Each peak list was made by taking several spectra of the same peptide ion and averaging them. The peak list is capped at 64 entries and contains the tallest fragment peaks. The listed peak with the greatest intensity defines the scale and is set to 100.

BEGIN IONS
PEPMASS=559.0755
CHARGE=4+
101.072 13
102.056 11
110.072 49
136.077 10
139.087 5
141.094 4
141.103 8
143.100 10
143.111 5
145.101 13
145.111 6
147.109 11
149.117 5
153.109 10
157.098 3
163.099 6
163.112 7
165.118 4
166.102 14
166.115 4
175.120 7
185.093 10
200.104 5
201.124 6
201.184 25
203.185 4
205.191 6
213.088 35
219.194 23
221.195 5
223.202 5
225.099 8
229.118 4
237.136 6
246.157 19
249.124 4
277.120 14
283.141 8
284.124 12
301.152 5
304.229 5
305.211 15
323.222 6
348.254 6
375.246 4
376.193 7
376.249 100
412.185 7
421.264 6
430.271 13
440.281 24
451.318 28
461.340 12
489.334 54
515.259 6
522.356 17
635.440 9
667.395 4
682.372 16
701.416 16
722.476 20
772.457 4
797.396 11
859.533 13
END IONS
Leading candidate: (+304.21)-ALPDAQFEVVHSLAK(+304.21)
How sure: 0.99
Calculated mass: 2232.2728 Da
Order not shown by the fragments: P3-D4, F7-V10
Peak assignments: y1 +K(+304.21) at 451.318 | y2 +A at 522.356 | y3 +L at 635.440 | y4 +S at 722.476 | y5 +H at 859.533 | y5++ at 430.271 | y9++ at 667.395 | b1 +(+304.21)-A at 376.249 | b2 +L at 489.334 | b4 +PD at 701.416 | b5 +A at 772.457 | y5-H2O++ at 421.264 | a1 at 348.254 | a2 at 461.340 | internal PD-CO at 185.093 | internal AQ at 200.104 | internal SL at 201.124 | internal PD at 213.088 | internal HS at 225.099 | internal EV at 229.118 | internal VH at 237.136 | internal FE-CO at 249.124 | internal FE at 277.120 | internal PDA at 284.124 | internal FEV at 376.193 | internal PDAQ at 412.185 | immonium Q at 101.072 | immonium E at 102.056 | immonium H at 110.072 | whole tag at 305.211

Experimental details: The sample material stems from Escherichia coli. Fragmentation used: HCD.